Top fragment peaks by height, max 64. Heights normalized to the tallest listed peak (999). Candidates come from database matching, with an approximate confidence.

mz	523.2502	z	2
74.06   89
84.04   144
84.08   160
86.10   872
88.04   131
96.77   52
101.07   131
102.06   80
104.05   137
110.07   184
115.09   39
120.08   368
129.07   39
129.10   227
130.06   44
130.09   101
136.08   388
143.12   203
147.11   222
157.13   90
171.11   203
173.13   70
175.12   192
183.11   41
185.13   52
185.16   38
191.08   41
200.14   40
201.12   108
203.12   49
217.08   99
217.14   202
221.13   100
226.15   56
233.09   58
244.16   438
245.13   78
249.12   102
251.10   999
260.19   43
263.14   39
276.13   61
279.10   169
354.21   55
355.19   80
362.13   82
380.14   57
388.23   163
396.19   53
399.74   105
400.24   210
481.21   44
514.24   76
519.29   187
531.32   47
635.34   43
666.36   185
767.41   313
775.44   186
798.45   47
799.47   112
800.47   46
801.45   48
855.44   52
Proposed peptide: DYTFFQPK [99%]
Elemental formula: C51H68N10O14; Intensity explained: 54%
Annotated peaks: {"74.06": "immonium T", "84.04": "immonium Q-17", "84.08": "immonium K-17", "88.04": "a1", "101.07": "immonium Q", "120.08": "immonium F", "129.10": "y1-18", "130.09": "y1-17", "136.08": "immonium Y", "147.11": "y1", "221.13": "internal-TF-28", "226.15": "y2-18", "244.16": "y2", "249.12": "internal-TF", "251.10": "a2", "276.13": "internal-FQ", "279.10": "b2", "354.21": "y3-18", "355.19": "y3-17", "362.13": "b3-18", "380.14": "b3", "514.24": "parent-18^2+", "519.29": "y4", "666.36": "y5", "767.41": "y6"}

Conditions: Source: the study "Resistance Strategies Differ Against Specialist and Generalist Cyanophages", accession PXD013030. Experimental condition: organism: Synechococcus; treatment: cyanophage infection. Enzymatic digestion was performed using trypsin. Instrument: Q Exactive, HCD.